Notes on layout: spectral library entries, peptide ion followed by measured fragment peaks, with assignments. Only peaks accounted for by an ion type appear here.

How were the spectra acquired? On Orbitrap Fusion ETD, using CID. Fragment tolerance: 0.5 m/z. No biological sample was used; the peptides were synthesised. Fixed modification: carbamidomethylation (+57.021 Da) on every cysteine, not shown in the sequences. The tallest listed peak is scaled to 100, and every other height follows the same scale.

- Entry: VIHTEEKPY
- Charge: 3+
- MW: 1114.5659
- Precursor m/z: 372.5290
# mass,Int. %,Annotation
185.1,5,a2
279.0,3,y2
290.7,3,b5++
350.2,4,b3
366.5,66,parent-H2O+++
383.7,4,y6++
452.3,26,y7++
499.9,39,y8-H2O++
508.9,100,y8++
536.2,6,y4
537.3,2,y4 iso1
766.2,4,y6
767.3,1,y6 iso1
Chance of being right: 99%

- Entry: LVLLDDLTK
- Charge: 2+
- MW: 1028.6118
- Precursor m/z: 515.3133
# mass,Int. %,Annotation
185.0,19,a2
213.1,26,b2
326.1,9,b3
409.3,7,y7++
411.3,3,a4
439.3,5,b4
506.4,3,parent-H2O++
554.3,1,b5
591.2,13,y5
592.2,2,y5 iso1
704.3,22,y6
705.3,5,y6 iso1
817.4,100,y7
818.3,26,y7 iso1
883.4,2,b8
Chance of being right: 99%